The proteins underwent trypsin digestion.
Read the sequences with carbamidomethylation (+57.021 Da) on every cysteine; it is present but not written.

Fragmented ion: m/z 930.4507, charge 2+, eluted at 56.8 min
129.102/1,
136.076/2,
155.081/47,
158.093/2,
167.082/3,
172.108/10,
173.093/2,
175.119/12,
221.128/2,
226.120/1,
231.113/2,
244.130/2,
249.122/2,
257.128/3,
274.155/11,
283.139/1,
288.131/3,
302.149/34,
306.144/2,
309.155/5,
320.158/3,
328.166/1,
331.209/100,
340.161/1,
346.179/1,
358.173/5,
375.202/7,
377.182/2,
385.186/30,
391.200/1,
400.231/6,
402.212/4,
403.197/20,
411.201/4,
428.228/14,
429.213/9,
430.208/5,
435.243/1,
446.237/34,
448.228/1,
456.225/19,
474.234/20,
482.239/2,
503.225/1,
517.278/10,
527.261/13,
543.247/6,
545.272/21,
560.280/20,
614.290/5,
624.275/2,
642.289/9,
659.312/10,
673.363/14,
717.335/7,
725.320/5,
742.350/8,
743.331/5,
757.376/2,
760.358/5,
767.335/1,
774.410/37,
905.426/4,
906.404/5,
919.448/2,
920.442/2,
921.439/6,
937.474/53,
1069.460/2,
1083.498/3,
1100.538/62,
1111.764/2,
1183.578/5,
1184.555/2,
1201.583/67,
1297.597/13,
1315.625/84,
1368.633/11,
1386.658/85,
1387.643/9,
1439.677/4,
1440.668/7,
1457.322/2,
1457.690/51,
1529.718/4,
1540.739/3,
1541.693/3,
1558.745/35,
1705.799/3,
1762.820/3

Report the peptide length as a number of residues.
Length: 17 residues.

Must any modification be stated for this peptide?
Yes, the peptide is modified: deamidation on N14.

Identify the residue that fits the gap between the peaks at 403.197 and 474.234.
Measured gap 71.037 versus residue mass 71.037: a match to alanine (A).

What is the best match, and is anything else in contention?
* PGFTAANTYYTLNN(deam)GVR 99%

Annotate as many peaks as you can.
imm. Y = 136.076, b2 = 155.081, y1-NH3 = 158.093, TA internal = 173.093, y1 = 175.119, FT-CO internal = 221.128, TAA-H2O internal = 226.120, FT-H2O internal = 231.113, TAA internal = 244.130, FT internal = 249.122, a3 = 274.155, GFT-H2O internal = 288.131, b3 = 302.149, GFT internal = 306.144, FTA internal = 320.158, y3 = 331.209, TAAN internal = 358.173, a4 = 375.202, GFTA internal = 377.182, b4-H2O = 385.186, FTAA internal = 391.200, b4 = 403.197, y4-NH3 = 429.213, y4 = 446.237, b5-H2O = 456.225, b5 = 474.234, a6 = 517.278, b6-H2O = 527.261, y5-NH3 = 543.247, b6 = 545.272, y5 = 560.280, b7-NH3 = 642.289, b7 = 659.312, y6 = 673.363, b8-H2O = 742.350, b8-NH3 = 743.331, y7-NH3 = 757.376, b8 = 760.358, y7 = 774.410, b9-NH3 = 906.404, y8-NH3 = 920.442, precursor-H2O²⁺ = 921.439, y8 = 937.474, b10-NH3 = 1069.460, y9 = 1100.538, y10-H2O = 1183.578, y10-NH3 = 1184.555, y10 = 1201.583, y11 = 1315.625, y12 = 1386.658, y13-H2O = 1439.677, y13-NH3 = 1440.668, y13 = 1457.690, y14-H2O = 1540.739, y14 = 1558.745